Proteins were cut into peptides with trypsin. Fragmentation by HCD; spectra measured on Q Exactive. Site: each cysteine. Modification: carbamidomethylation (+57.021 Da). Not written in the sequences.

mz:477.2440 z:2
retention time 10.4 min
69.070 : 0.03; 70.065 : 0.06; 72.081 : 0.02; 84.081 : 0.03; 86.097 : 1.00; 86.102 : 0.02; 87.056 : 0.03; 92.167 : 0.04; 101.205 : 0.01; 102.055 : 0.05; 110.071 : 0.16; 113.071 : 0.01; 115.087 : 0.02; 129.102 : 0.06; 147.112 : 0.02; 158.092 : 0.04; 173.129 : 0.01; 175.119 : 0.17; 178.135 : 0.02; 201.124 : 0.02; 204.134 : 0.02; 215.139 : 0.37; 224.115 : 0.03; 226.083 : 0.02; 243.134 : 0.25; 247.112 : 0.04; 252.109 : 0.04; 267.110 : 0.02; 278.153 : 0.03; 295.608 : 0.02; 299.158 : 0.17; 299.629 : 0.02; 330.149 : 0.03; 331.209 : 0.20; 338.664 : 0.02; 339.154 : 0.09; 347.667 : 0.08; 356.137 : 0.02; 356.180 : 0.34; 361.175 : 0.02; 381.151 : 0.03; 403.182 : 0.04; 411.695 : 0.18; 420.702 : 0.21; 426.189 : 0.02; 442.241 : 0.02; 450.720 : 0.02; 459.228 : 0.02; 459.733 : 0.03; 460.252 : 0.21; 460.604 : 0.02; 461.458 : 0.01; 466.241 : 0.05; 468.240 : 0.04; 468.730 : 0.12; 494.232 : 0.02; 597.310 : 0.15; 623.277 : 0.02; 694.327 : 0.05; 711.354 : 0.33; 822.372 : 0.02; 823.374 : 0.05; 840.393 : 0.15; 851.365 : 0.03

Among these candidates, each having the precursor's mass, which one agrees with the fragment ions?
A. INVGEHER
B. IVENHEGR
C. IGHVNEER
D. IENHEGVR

D fits best.

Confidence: high, 99%
Assigned peaks: 175.119 (y1); 331.209 (y3); 460.252 (y4); 597.310 (y5); 299.158 (y5^2+); 711.354 (y6); 356.180 (y6^2+); 840.393 (y7); 420.702 (y7^2+); 243.134 (b2); 494.232 (b4); 623.277 (b5); 158.092 (y1-NH3); 442.241 (y4-H2O); 694.327 (y6-NH3); 347.667 (y6-NH3^2+); 823.374 (y7-NH3); 411.695 (y7-H2O^2+); 215.139 (a2); 466.241 (a4); 468.240 (parent-H2O^2+); 468.730 (parent-NH3^2+); 224.115 (int NH-CO); 252.109 (int NH); 267.110 (int HE); 381.151 (int ENH); 72.081 (imm V); 86.097 (imm L/I); 87.056 (imm N); 102.055 (imm E); 110.071 (imm H)